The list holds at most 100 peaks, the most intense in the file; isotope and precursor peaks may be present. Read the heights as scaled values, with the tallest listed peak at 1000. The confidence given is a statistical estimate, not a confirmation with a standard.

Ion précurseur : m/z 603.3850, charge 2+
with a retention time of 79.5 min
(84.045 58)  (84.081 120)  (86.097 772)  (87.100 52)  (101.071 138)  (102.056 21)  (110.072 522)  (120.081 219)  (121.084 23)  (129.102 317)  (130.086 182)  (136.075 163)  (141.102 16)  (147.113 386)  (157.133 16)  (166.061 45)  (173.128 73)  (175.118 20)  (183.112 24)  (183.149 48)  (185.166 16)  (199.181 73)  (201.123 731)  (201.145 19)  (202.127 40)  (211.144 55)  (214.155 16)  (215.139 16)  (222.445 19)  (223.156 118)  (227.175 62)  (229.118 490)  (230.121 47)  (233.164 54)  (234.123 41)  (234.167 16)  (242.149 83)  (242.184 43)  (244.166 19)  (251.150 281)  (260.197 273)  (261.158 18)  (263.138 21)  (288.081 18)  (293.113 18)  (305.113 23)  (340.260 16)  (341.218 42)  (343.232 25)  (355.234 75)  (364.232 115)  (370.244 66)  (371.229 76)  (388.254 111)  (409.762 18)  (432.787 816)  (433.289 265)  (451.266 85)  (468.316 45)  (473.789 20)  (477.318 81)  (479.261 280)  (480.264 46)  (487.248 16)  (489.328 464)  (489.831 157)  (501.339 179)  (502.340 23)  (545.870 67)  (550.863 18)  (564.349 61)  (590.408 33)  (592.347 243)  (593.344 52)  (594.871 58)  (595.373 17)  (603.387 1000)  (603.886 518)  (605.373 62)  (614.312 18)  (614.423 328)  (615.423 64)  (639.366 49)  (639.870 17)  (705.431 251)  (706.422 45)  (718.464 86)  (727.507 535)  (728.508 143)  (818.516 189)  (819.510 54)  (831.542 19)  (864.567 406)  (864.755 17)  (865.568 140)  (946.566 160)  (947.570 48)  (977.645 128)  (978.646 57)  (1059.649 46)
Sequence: DILHLLLQLK
How sure: near certain, 99%
Molecular formula: C57H100N14O14; Explained intensity: 89%; Cleavages seen: 9 of 9; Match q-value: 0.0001; Organism: Psylliodes chrysocephalus
Peak identities:
84.045  immonium Q-NH3
84.081  immonium K-NH3
86.097  immonium L/I
87.100  immonium L/I isotope
101.071  immonium Q
110.072  immonium H
129.102  y1-H2O
130.086  y1-NH3
147.113  y1
199.181  int(IL-CO)
201.123  a2
202.127  a2 isotope
214.155  int(LQ-CO)
223.156  int(LH-CO)
227.175  int(IL)
229.118  b2
230.121  b2 isotope
242.149  int(LQ)
242.184  y2-H2O
251.150  int(LH)
260.197  y2
340.260  int(LLL)
355.234  int(LLQ)
364.232  int(ILH)
370.244  y3-H2O
371.229  y3-NH3
388.254  y3
409.762  b7²⁺
432.787  y7²⁺
433.289  y7²⁺ isotope
451.266  a4
468.316  int(LLLQ)
473.789  b8²⁺
477.318  int(ILHL)
479.261  b4
480.264  b4 isotope
489.328  y8²⁺
489.831  y8²⁺ isotope
501.339  y4
502.340  y4 isotope
545.870  y9²⁺
564.349  a5
592.347  b5
594.871  parent-NH3²⁺
595.373  parent-NH3²⁺ isotope
603.387  parent²⁺
603.886  parent²⁺ isotope
614.423  y5
615.423  y5 isotope
705.431  b6
727.507  y6
728.508  y6 isotope
818.516  b7
864.567  y7
865.568  y7 isotope
946.566  b8
947.570  b8 isotope
977.645  y8
978.646  y8 isotope
1059.649  b9

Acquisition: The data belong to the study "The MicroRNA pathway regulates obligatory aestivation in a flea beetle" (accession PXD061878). The specimen is from Psylliodes chrysocephalus. The peptides result from digestion with trypsin. Note that the data were acquired on Q Exactive with HCD fragmentation.